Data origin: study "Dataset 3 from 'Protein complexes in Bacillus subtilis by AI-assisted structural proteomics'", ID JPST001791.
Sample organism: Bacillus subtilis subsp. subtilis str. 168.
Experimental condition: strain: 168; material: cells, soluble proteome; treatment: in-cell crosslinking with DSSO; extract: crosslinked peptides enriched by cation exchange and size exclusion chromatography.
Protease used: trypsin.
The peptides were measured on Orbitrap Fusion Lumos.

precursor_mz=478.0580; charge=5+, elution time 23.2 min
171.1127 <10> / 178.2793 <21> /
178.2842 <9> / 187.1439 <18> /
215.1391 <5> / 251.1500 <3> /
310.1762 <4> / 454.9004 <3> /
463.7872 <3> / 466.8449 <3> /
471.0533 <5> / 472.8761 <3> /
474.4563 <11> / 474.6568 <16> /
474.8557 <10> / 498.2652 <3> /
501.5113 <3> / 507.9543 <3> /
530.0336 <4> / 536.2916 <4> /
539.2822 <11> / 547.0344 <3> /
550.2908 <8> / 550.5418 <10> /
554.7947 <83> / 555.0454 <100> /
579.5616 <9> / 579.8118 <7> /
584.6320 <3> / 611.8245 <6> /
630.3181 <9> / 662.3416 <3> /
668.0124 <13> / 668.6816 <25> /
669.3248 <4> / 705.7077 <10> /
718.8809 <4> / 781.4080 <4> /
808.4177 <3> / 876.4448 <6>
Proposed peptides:
1. AVTILHHTRPEHVNIETQYK 90%
Precursor error: -0.7 ppm | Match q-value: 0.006 | Protein match: Uncharacterized protein YvbH (yvbH, O32245) | Protein positions: 153-172 | Measured neutral mass: 2385.254 Da
Fragment assignments:
171.1127 b2
310.1762 y2
474.4563 parent-H2O(5+)
474.6568 parent-NH3(5+)
474.8557 parent-NH3(5+) M+1
539.2822 y4
584.6320 y14(3+)
630.3181 y15(3+)
668.0124 y16(3+)
705.7077 y17(3+)
781.4080 y6
876.4448 y14(2+)